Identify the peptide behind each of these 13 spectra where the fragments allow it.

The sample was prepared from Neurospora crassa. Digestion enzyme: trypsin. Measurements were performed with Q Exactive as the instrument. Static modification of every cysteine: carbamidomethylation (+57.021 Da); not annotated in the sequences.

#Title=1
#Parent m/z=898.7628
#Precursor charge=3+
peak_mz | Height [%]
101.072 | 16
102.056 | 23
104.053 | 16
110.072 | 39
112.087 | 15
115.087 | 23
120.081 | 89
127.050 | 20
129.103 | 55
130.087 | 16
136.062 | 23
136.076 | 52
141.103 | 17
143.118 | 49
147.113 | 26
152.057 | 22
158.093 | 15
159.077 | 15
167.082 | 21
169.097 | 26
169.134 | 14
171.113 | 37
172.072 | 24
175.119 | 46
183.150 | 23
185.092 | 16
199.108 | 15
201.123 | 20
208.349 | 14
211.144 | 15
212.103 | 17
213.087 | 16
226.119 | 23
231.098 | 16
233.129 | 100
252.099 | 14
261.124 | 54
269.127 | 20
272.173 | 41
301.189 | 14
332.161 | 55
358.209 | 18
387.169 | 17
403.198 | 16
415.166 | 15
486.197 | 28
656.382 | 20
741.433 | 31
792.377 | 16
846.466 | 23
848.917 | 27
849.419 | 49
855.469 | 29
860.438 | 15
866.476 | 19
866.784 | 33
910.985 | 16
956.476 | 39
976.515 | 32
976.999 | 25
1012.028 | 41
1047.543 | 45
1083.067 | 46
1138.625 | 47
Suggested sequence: GNPYAAAMESQRIS[+79.9663]PSVNPASTLPR
Chance of being right: 85%
Could also be: GNPYAAAMES[+79.9663]QRISPSVNPASTLPR (confidence 15%)
The site of the modification is ambiguous.
Chemical formula: C111H181N34O40PS; Backbone bonds with an ion: 7 of 24; Protein: non-specific serine/threonine protein kinase (stk-38, Q7SBC1); Organism: Neurospora crassa; Observed mass: 2693.267 Da
Matched peaks (first sequence): 101.072 Imm-Q, 102.056 Imm-E, 104.053 Imm-M, 112.087 Imm-R-NH3, 136.076 Imm-Y, 158.093 y1-NH3, 172.072 b2, 175.119 y1, 252.099 b3-NH3, 269.127 b3, 272.173 y2, 332.161 int(PYA), 403.198 int(PYAA), 415.166 b4-NH3, 486.197 b5-NH3, 741.433 y7, 846.466 y16-H3PO4^2, 855.469 y8, 910.985 y17-H3PO4^2, 976.515 y18-H3PO4^2, 1012.028 y19-H3PO4^2, 1047.543 y20-H3PO4^2, 1083.067 y21-H3PO4^2, 1138.625 y11

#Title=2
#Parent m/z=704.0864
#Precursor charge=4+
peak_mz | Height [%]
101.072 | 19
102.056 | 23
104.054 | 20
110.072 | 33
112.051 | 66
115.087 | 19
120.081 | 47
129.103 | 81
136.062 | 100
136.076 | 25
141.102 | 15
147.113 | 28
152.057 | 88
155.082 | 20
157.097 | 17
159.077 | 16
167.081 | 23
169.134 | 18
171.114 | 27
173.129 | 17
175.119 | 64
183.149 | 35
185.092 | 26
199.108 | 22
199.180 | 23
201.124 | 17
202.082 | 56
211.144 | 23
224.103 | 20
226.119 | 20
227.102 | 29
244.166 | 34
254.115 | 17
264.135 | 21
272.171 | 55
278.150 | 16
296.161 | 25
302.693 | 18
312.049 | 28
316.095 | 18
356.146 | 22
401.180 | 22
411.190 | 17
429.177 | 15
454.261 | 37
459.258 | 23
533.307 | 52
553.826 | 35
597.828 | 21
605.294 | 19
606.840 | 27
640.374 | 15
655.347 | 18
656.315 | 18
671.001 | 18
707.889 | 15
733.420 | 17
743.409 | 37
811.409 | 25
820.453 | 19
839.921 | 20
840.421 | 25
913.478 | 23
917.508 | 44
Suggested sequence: SSTAKS[+79.9663]PPPPTDPEEPPTPSSIGTSIR
Chance of being right: 35%
Could also be: S[+79.9663]STAKSPPPPTDPEEPPTPSSIGTSIR (confidence 10%); SS[+79.9663]TAKSPPPPTDPEEPPTPSSIGTSIR (confidence 10%)
The site of the modification is ambiguous.
Observed mass: 2812.316 Da
Matched peaks (first sequence): 102.056 Imm-E, 175.119 y1, 459.258 y9^2, 533.307 y5, 597.828 y12-H2O^2, 606.840 y12^2, 733.420 y7, 820.453 y8, 917.508 y9

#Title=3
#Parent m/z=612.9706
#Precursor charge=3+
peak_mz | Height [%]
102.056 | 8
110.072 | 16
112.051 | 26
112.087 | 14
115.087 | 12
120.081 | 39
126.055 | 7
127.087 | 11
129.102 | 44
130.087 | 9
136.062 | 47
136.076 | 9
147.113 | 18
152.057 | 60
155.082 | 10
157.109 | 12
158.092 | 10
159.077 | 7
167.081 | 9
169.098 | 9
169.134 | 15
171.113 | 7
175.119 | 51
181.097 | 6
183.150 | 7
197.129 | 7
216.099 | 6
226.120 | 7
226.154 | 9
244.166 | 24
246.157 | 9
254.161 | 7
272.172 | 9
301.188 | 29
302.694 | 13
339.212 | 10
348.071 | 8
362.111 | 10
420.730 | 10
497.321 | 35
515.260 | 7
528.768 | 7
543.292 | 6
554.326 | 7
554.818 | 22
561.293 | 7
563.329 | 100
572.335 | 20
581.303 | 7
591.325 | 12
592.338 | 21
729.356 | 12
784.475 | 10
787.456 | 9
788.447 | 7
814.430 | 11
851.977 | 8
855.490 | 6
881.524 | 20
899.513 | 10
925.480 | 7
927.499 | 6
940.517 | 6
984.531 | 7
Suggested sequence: TGGITRPSANGQET[+79.9663]VIR
Chance of being right: 45%
Could also be: TGGITRPS[+79.9663]ANGQETVIR (confidence 40%); TGGIT[+79.9663]RPSANGQETVIR (confidence 5%)
The site of the modification is ambiguous.
Protein: Polyketide synthase 5 (pks-5, Q7S0T8); Organism: Neurospora crassa; Observed mass: 1835.890 Da
Matched peaks (first sequence): 102.056 Imm-E, 112.087 Imm-R-NH3, 157.109 y1-H2O, 158.092 y1-NH3, 159.077 b2, 175.119 y1, 216.099 b3, 528.768 y10-H3PO4^2

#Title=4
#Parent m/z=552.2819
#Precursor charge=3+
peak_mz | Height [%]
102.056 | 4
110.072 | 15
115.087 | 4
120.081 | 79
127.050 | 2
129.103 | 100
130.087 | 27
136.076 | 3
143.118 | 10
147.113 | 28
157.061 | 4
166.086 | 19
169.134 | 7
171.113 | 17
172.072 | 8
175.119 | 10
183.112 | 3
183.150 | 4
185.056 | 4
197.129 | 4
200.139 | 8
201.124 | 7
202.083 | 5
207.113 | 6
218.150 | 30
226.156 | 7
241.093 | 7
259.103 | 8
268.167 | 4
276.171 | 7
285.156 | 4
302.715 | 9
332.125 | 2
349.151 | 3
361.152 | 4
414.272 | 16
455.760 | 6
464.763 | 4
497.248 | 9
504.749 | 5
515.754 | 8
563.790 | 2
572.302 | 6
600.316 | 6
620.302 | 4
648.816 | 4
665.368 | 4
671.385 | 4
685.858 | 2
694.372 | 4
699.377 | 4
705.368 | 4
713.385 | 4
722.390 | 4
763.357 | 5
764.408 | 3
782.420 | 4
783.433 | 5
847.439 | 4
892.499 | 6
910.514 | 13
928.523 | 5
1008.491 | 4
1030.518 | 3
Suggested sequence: LGNSFKPSRSS[+79.9663]PVAK
Chance of being right: 70%
Could also be: LGNSFKPS[+79.9663]RSSPVAK (confidence 15%); LGNSFKPSRS[+79.9663]SPVAK (confidence 15%)
The site of the modification is ambiguous.
Protein: SPX domain-containing protein (NCU01745, Q1K5R9); Organism: Neurospora crassa; Observed mass: 1653.824 Da
Matched peaks (first sequence): 120.081 Imm-F, 129.103 y1-H2O, 130.087 y1-NH3, 143.118 a2, 147.113 y1, 169.134 int(PV-CO), 171.113 b2, 172.072 int(GN), 197.129 int(PV), 200.139 y2-H2O, 201.124 y2-NH3, 202.083 int(NS), 218.150 y2, 226.156 int(KP), 241.093 int(GNS-H2O), 259.103 int(GNS), 268.167 int(PVA), 276.171 int(FK), 285.156 b3, 349.151 int(NSF), 414.272 y4, 455.760 y9-H3PO4^2, 504.749 y9^2, 572.302 b11-H3PO4^2, 722.390 y14-H3PO4^2, 910.514 y9-H3PO4, 1008.491 y9

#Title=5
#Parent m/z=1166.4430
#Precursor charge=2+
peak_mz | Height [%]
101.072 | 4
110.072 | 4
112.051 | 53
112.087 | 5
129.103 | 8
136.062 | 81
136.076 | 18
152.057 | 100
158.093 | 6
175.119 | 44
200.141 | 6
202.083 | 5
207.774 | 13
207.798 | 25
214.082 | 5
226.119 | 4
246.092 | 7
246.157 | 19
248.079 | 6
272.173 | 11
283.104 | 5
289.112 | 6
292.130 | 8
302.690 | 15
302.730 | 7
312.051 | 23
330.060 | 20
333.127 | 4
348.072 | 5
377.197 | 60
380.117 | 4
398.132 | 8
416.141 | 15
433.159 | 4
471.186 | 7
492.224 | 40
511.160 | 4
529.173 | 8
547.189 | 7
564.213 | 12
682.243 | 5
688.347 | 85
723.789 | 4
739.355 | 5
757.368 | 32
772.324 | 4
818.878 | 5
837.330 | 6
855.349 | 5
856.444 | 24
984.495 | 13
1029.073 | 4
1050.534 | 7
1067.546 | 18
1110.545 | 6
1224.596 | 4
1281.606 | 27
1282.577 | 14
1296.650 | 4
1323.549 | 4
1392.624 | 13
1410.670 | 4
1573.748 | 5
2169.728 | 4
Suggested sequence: GSSSNMY[+79.9663]QGGGGSGAVS[+79.9663]PVDMAR
Chance of being right: 75%
Could also be: GSSSNMYQGGGGS[+79.9663]GAVS[+79.9663]PVDMAR (confidence 15%)
The site of the modification is ambiguous.
Protein: SH3 domain-containing protein (NCU10905, A7UWG5); Organism: Neurospora crassa; Observed mass: 2330.871 Da
Matched peaks (first sequence): 101.072 Imm-Q, 112.087 Imm-R-NH3, 136.076 Imm-Y, 158.093 y1-NH3, 175.119 y1, 202.083 int(GGS), 214.082 b3-H2O, 246.157 y2, 377.197 y3, 416.141 b5-NH3, 492.224 y4, 547.189 b6-NH3, 564.213 b6, 688.347 y6, 757.368 y7-H3PO4, 837.330 y7-H2O, 855.349 y7, 856.444 y8-H3PO4, 984.495 y10-H3PO4, 1323.549 y14-NH3

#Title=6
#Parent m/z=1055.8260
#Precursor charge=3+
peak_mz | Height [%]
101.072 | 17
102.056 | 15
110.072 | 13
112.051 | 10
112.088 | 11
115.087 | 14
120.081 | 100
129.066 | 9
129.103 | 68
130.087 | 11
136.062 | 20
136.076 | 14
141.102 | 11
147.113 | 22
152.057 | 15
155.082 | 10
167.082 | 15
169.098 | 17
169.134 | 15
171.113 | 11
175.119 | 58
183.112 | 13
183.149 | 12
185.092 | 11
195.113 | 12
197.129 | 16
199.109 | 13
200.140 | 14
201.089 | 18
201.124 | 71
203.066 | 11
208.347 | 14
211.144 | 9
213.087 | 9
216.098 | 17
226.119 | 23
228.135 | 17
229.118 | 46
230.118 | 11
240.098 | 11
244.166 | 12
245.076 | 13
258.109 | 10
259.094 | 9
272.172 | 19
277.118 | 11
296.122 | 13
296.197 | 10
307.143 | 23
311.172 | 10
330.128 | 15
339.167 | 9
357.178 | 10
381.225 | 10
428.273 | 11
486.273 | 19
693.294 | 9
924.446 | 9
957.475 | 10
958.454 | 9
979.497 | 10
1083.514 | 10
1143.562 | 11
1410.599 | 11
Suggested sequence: AKAEEVQGSATAPVVLASS[+79.9663]PAKNADEEQCK
Chance of being right: 40%
Could also be: AKAEEVQGSATAPVVLAS[+79.9663]SPAKNADEEQCK (confidence 20%)
The site of the modification is ambiguous.
Observed mass: 3164.456 Da
Matched peaks (first sequence): 101.072 Imm-Q, 102.056 Imm-E, 129.103 y1-H2O, 130.087 y1-NH3, 147.113 y1, 183.112 b2-NH3, 200.140 b2, 307.143 y2, 693.294 y5, 1143.562 b12

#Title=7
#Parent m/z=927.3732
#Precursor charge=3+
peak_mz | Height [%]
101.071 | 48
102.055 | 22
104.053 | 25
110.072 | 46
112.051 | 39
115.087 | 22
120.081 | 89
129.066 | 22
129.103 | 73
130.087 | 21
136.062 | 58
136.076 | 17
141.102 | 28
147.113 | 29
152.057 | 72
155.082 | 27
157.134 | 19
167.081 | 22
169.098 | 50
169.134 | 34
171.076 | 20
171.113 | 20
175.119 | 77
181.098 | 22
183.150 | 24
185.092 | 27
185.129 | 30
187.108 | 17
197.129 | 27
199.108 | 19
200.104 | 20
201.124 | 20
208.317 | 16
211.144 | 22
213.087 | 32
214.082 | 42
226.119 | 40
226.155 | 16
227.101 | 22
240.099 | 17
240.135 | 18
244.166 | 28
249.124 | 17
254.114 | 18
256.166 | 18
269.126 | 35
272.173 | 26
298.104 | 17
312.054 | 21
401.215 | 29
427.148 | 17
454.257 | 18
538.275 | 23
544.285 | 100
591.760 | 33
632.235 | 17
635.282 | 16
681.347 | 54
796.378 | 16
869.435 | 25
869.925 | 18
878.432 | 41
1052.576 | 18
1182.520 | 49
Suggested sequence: S[+79.9663]GSMSAELTFMSTTSPSSDDHPGTNR
Chance of being right: 20%
Could also be: SGS[+79.9663]MSAELTFMSTTSPSSDDHPGTNR (confidence 15%); SGSMSAELTFMS[+79.9663]TTSPSSDDHPGTNR (confidence 15%); SGSMS[+79.9663]AELTFMSTTSPSSDDHPGTNR (confidence 10%)
The site of the modification is ambiguous.
Observed mass: 2779.098 Da
Matched peaks (first sequence): 102.055 Imm-E, 104.053 Imm-M, 110.072 Imm-H, 120.081 Imm-F, 175.119 y1, 214.082 b3-H3PO4, 312.054 b3, 544.285 y5, 591.760 y11^2, 632.235 b7-H3PO4, 635.282 y12^2, 681.347 y6, 796.378 y7, 1182.520 y11

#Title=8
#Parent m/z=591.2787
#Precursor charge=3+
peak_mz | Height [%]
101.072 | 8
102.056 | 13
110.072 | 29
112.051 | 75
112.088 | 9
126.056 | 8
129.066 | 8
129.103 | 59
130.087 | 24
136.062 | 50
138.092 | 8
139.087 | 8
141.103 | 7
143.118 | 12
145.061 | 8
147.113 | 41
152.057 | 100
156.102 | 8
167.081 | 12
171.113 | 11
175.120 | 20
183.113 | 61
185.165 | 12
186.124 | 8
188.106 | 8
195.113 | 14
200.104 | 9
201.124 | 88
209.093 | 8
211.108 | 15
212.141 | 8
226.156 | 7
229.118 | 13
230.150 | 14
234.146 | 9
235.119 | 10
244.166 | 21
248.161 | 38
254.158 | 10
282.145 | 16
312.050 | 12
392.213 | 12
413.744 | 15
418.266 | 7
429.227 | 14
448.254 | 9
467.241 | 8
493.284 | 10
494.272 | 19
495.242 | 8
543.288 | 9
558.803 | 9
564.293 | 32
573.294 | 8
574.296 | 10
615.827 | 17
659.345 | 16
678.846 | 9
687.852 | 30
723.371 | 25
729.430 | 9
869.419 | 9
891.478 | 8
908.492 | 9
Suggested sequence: EVAGSNS[+79.9663]RPTTSSGLTK
Chance of being right: 50%
Could also be: EVAGSNSRPTT[+79.9663]SSGLTK (confidence 15%); EVAGSNSRPTTS[+79.9663]SGLTK (confidence 15%); EVAGSNSRPT[+79.9663]TSSGLTK (confidence 10%)
The site of the modification is ambiguous.
Protein: NIMA interactive protein (NCU04570, Q1K666); Organism: Neurospora crassa; Observed mass: 1770.814 Da
Matched peaks (first sequence): 102.056 a1, 112.088 Imm-R-NH3, 129.103 y1-H2O, 130.087 y1-NH3, 147.113 y1, 201.124 a2, 211.108 b2-H2O, 229.118 b2, 230.150 y2-H2O, 248.161 y2, 282.145 b3-H2O, 418.266 y4, 558.803 y11-H3PO4^2, 615.827 y12-H3PO4^2, 659.345 y13-H3PO4^2, 687.852 y14-H3PO4^2, 723.371 y15-H3PO4^2, 891.478 y9

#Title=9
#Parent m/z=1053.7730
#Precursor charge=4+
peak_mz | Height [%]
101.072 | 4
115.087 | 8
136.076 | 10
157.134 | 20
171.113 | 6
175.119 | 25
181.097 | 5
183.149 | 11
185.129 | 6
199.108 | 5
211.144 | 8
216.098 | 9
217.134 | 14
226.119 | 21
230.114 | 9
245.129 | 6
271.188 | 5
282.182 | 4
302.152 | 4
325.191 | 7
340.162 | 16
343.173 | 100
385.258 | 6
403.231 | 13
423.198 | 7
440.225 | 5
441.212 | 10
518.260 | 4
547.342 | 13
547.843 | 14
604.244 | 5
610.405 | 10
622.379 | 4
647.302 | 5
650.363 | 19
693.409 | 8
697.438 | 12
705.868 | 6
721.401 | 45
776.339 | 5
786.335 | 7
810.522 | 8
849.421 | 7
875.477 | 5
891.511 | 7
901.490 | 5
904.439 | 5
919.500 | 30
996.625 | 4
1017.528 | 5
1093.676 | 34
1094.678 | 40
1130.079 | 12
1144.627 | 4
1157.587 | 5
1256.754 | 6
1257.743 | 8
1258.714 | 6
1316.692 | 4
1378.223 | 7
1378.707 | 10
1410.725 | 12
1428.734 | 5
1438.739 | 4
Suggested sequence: RADPPIAPTPQNTPLNTAPISSHAQQPGVAS[+79.9663]IKEEDLDR
Chance of being right: 90%
Chemical formula: C177H288N53O64P; Backbone bonds with an ion: 13 of 38; Protein: Nucleosome assembly protein (naf-1, F5HGC3); Organism: Neurospora crassa; Observed mass: 4211.063 Da
Matched peaks: 101.072 Imm-Q, 157.134 int(IA-CO), 171.113 int(VA), 175.119 y1, 181.097 int(PT-H2O), 183.149 int(PI-CO), 185.129 int(IA), 199.108 int(PT), 211.144 int(PI), 216.098 int(NT), 226.119 int(PQ), 282.182 int(PIA), 302.152 y7^3, 340.162 int(PQN), 343.173 b3, 403.231 y3, 423.198 b4-NH3, 440.225 b4, 441.212 int(TPQN), 518.260 y4, 647.302 y5, 650.363 b6, 693.409 a7, 705.868 y13-H3PO4^2, 721.401 b7, 776.339 y6, 891.511 a9, 901.490 b9-H2O, 904.439 y7, 919.500 b9, 1017.528 y8, 1130.079 y21-H3PO4^2, 1144.627 b11, 1157.587 y10-H3PO4, 1378.223 y26-H3PO4^2, 1410.725 y13-H3PO4, 1428.734 y27-H3PO4^2, 1438.739 b14-H2O

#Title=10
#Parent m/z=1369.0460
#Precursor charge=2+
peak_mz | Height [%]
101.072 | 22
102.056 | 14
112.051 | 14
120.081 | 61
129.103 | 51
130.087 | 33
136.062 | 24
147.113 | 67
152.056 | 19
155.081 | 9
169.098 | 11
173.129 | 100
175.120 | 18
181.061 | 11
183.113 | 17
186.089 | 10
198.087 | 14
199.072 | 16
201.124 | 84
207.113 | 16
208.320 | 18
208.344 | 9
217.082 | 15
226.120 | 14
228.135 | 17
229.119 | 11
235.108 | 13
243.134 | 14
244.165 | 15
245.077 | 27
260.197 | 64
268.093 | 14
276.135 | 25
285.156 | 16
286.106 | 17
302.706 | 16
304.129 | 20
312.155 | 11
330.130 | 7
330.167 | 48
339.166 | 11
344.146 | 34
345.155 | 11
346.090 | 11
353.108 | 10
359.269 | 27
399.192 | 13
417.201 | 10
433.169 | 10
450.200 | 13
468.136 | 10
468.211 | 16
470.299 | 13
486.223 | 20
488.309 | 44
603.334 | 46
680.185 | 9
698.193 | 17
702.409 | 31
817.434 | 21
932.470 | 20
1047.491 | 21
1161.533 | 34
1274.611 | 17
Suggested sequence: SLESSFQS[+79.9663]DGDDDLNDDDVDEVIK
Chance of being right: 85%
Could also be: SLESS[+79.9663]FQSDGDDDLNDDDVDEVIK (confidence 10%)
The site of the modification is ambiguous.
Chemical formula: C108H166N27O54P; Backbone bonds with an ion: 14 of 23; Protein: DNA 3'-5' helicase (NCU06438, Q7RYX9); Organism: Neurospora crassa; Observed mass: 2736.077 Da
Matched peaks (first sequence): 101.072 Imm-Q, 102.056 Imm-E, 120.081 Imm-F, 129.103 y1-H2O, 130.087 y1-NH3, 147.113 y1, 173.129 a2, 183.113 b2-H2O, 199.072 int(ES-H2O), 201.124 b2, 207.113 int(SF-CO), 217.082 int(ES), 228.135 int(LN), 229.119 int(DL), 235.108 int(SF), 243.134 int(LE), 245.077 int(DE), 260.197 y2, 276.135 int(FQ), 312.155 b3-H2O, 330.130 int(DDV), 330.167 b3, 344.146 int(DDL), 346.090 int(DDD), 359.269 y3, 399.192 b4-H2O, 417.201 b4, 450.200 int(SSFQ), 470.299 y4-H2O, 486.223 b5-H2O, 488.309 y4, 603.334 y5, 702.409 y6, 817.434 y7, 932.470 y8, 1047.491 y9, 1161.533 y10, 1274.611 y11

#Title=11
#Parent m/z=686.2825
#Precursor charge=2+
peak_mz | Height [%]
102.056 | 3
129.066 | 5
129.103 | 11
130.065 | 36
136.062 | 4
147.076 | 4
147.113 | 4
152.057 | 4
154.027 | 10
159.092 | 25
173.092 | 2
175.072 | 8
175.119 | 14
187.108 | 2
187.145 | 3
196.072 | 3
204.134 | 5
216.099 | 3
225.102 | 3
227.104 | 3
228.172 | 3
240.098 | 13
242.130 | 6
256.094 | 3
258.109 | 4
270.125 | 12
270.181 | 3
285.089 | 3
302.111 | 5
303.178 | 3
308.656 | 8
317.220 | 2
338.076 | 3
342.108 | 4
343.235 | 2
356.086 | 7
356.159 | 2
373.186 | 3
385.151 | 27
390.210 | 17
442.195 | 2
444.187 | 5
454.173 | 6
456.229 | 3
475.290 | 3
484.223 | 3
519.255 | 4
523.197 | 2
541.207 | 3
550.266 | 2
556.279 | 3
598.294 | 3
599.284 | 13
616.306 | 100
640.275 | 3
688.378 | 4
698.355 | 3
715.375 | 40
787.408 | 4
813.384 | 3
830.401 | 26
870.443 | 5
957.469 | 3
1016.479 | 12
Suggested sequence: SST[+79.9663]WDVPESQR
Chance of being right: 95%
Chemical formula: C54H83N16O24P; Backbone bonds with an ion: 9 of 10; Protein: Vacuolar calcium ion transporter/H(+) exchanger (NCU07711, Q7S9J5); Organism: Neurospora crassa; Observed mass: 1370.550 Da
Matched peaks: 102.056 Imm-E, 147.076 a2, 159.092 Imm-W, 175.072 b2, 175.119 y1, 216.099 int(SQ), 227.104 int(PE), 258.109 b3-H3PO4, 303.178 y2, 308.656 y5^2, 338.076 b3-H2O, 356.086 b3, 373.186 y3-NH3, 390.210 y3, 442.195 int(PESQ), 444.187 b4-H3PO4, 519.255 y4, 550.266 y9-H3PO4^2, 598.294 y5-H2O, 599.284 y5-NH3, 616.306 y5, 715.375 y6, 830.401 y7, 1016.479 y8

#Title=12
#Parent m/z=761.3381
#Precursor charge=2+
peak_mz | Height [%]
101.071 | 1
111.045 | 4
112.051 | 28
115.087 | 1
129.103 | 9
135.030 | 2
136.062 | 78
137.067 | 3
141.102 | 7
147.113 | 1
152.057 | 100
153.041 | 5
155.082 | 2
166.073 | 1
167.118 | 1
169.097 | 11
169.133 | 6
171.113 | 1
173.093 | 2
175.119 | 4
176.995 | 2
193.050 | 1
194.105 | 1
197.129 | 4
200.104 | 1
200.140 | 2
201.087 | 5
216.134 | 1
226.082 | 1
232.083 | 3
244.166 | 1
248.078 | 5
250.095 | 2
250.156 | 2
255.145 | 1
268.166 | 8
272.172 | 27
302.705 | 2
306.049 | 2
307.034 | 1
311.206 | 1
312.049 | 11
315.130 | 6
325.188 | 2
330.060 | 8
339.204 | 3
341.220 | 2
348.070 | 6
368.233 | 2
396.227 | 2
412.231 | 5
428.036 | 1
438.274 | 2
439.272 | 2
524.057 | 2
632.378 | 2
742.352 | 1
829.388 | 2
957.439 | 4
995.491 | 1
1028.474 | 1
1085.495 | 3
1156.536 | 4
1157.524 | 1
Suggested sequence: APVAGAGASGASDGT[+79.9663]PR
Chance of being right: 90%
Could also be: APVAGAGASGAS[+79.9663]DGTPR (confidence 5%)
The site of the modification is ambiguous.
Chemical formula: C58H97N20O26P; Backbone bonds with an ion: 6 of 16; Protein: 26S proteasome regulatory subunit RPN2 (rpn-2, Q7S0G3); Organism: Neurospora crassa; Observed mass: 1520.662 Da
Matched peaks (first sequence): 141.102 a2, 169.097 b2, 175.119 y1, 200.104 int(AGA), 250.156 b3-H2O, 255.145 y2-NH3, 268.166 b3, 272.172 y2, 311.206 a4, 325.188 int(PVAG), 339.204 b4, 396.227 b5, 412.231 y4-H3PO4, 742.352 y8-H3PO4, 829.388 y9-H3PO4, 957.439 y11-H3PO4, 1028.474 y12-H3PO4, 1085.495 y13-H3PO4, 1156.536 y14-H3PO4

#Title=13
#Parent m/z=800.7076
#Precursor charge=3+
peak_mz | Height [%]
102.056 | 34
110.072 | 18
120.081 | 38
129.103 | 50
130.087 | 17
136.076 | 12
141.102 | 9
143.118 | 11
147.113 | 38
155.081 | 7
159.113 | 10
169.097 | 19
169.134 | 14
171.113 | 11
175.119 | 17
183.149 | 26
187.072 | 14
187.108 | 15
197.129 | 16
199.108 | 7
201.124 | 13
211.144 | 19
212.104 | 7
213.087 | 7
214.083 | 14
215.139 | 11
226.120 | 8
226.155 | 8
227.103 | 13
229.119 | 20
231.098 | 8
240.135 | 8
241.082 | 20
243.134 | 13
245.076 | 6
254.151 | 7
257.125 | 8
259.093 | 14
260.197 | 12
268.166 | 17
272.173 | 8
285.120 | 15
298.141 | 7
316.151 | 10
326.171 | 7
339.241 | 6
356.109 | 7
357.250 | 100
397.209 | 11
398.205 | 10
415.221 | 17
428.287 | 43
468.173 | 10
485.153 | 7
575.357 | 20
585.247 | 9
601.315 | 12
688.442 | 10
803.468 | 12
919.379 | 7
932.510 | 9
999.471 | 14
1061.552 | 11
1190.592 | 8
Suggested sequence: VSVEVES[+79.9663]TGEIEEEDLFAPLK
Chance of being right: 65%
Could also be: VSVEVEST[+79.9663]GEIEEEDLFAPLK (confidence 30%)
The site of the modification is ambiguous.
Protein: Oligopeptide transporter (NCU09874, Q7S240); Organism: Neurospora crassa; Observed mass: 2399.101 Da
Matched peaks (first sequence): 102.056 Imm-E, 120.081 Imm-F, 129.103 y1-H2O, 130.087 y1-NH3, 147.113 y1, 159.113 a2, 169.097 b2-H2O, 183.149 int(PL-CO), 187.072 int(GE), 187.108 b2, 201.124 int(VE-CO), 211.144 int(PL), 215.139 int(EI-CO), 229.119 int(VE), 231.098 int(EE-CO), 241.082 int(EE-H2O), 243.134 int(EI), 245.076 int(ED), 259.093 int(EE), 260.197 y2, 268.166 b3-H2O, 298.141 int(SVE-H2O), 316.151 int(SVE), 339.241 y3-H2O, 357.250 y3, 397.209 b4-H2O, 415.221 b4, 428.287 y4, 575.357 y5, 688.442 y6, 803.468 y7, 932.510 y8, 999.471 b10-H3PO4, 1061.552 y9, 1190.592 y10